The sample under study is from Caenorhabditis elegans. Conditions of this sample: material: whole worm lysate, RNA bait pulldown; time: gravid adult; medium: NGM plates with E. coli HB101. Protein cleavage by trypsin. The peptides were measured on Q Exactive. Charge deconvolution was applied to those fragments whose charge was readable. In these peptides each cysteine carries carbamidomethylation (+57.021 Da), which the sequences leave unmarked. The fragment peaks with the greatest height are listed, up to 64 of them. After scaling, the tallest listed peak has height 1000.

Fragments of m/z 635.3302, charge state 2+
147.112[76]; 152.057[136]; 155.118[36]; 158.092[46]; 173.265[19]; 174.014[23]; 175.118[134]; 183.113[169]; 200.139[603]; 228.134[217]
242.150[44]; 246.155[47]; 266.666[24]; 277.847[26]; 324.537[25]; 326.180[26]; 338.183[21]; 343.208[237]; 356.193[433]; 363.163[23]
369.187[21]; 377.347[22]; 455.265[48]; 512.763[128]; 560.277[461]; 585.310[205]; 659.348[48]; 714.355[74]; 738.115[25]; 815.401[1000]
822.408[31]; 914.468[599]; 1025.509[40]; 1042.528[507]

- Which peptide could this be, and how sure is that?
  {"NLQVTENQPAR": "99%"}

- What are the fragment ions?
  815.401: y7; 200.139: a2; 914.468: y8; 1042.528: y9; 356.193: b3; 343.208: y3; 228.134: b2; 585.310: y5; 175.118: y1; 512.763: y9-H2O 2+; 714.355: y6; 455.265: b4; 246.155: y2; 158.092: y1-NH3; 242.150: LQ internal; 1025.509: y9-NH3; 326.180: y3-NH3; 338.183: b3-H2O

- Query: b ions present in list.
  b2, b3 and b4.

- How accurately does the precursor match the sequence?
  By calculation the m/z is 635.3309, which means an error of -1.2 ppm.

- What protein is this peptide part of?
  Kettin homolog (ketn-1, V6CLP5), residues 4106 to 4116.